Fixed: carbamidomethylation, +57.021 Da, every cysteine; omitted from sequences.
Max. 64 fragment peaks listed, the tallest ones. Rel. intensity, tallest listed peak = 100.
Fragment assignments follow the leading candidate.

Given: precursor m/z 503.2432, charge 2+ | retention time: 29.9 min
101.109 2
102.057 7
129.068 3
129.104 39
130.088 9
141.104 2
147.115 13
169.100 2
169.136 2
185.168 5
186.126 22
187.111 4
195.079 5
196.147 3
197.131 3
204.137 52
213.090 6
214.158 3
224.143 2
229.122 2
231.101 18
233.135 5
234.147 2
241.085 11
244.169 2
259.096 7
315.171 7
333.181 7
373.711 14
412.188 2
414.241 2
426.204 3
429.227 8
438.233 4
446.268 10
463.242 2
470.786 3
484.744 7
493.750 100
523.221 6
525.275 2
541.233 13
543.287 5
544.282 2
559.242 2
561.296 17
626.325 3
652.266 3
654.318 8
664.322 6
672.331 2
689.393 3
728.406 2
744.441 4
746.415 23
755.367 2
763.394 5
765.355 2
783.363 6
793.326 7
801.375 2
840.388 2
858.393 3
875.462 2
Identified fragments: y(6)+ at 793.33, a(2)+ at 185.17
Interpretation: IVDEMENR
Estimated probability: 0.55
Measured neutral mass: 1004.472 Da

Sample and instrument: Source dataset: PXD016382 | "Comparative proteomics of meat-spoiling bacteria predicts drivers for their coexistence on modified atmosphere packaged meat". Proteolytic enzyme: trypsin. Spectra from Q Exactive HF-X, fragmentation method HCD.